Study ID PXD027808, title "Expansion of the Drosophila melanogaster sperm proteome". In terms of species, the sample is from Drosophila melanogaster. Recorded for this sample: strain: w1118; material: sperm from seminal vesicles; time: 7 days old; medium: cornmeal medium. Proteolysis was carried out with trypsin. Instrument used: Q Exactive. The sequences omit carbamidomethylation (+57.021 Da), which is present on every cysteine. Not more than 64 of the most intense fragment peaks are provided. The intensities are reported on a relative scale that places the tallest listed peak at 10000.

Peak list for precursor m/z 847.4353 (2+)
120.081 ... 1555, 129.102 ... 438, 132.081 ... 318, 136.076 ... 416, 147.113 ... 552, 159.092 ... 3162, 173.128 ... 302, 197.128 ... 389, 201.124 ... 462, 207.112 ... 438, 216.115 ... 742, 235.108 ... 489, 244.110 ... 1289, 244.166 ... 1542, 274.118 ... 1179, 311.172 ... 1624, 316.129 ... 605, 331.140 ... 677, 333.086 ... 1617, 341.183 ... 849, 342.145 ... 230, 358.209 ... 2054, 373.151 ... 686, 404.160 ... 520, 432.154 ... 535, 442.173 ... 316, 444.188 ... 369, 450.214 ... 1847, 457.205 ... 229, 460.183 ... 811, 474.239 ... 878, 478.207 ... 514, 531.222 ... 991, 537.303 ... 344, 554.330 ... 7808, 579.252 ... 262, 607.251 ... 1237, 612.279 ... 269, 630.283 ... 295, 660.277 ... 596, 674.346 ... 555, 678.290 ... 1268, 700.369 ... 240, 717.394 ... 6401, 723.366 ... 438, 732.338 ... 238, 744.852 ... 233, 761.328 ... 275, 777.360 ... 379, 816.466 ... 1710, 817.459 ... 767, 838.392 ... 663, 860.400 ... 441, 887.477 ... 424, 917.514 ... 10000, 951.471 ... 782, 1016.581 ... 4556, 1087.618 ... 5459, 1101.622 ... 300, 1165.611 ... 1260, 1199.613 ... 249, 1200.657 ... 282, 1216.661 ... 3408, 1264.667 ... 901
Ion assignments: 147.11 = y1 +K, 244.17 = y2 +P, 358.21 = y3 +N, 554.33 = y5 +PV, 717.39 = y6 +Y, 816.47 = y7 +V, 917.51 = y8 +T, 1016.58 = y9 +V, 1087.62 = y10 +A, 1216.66 = y11 +E, 235.11 = b2 +FS, 478.21 = b4 +GW, 607.25 = b5 +E, 678.29 = b6 +A, 777.36 = b7 +V, 129.10 = y1-18, 341.18 = y3-17, 537.30 = y5-17, 700.37 = y6-17, 274.12 = b3-18, 660.28 = b6-18, 860.40 = b8-18, 207.11 = a2, 450.21 = a4, 173.13 = internal VT-28, 197.13 = internal PV, 201.12 = internal VT, 216.12 = internal GW-28, 244.11 = internal GW, 311.17 = internal PVN, 316.13 = internal WE, 331.14 = internal SGW, 373.15 = internal GWE, 444.19 = internal GWEA, 460.18 = internal SGWE, 474.24 = internal YPVN, 120.08 = imm F, 136.08 = imm Y, 159.09 = imm W
What it could be:
- FSGWEAVTVYPVNPK [0.99]
Molecular formula: C81H116N18O22 | Calculated mass: 1692.8512 Da | Mass error: +2.9 ppm | Share of listed intensity explained: 84% | Bonds covered: 11 of 14 | Measured neutral mass: 1692.856 Da